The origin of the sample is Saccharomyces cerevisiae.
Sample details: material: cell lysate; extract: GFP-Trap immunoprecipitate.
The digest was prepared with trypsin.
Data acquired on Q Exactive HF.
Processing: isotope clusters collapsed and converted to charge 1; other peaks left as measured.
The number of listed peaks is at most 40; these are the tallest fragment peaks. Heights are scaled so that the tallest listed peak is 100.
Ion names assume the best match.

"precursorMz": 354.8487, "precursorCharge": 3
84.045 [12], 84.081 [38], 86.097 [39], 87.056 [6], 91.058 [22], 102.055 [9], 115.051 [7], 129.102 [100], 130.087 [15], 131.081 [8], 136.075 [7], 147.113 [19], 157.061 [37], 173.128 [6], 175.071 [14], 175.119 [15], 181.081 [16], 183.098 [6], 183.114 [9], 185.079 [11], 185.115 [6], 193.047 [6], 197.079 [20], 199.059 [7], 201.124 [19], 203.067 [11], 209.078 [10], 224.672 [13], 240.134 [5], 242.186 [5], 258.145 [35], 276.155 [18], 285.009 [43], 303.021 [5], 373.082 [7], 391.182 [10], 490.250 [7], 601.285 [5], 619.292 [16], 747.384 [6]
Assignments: 147.11 y1, 276.16 y2, 391.18 y3, 490.25 y4, 619.29 y5, 747.38 y6, 203.07 b2, 129.10 y1-H2O, 130.09 y1-NH3, 258.15 y2-H2O, 601.29 y5-H2O, 175.07 a2, 84.05 imm(E-H2O), 84.08 imm(K-NH3), 86.10 imm(L/I), 102.06 imm(E)
Rank 1: SDLKEVDEK
Probability: 0.99
Calculated monoisotopic mass: 1061.5241 Da
Precursor error: +0.2 ppm
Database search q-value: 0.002
Source protein: Large ribosomal subunit protein uL24m (MRPL40, P36534)
Location: 44-52
Neutral mass: 1061.524 Da
Stretches of unproven order: S1-D2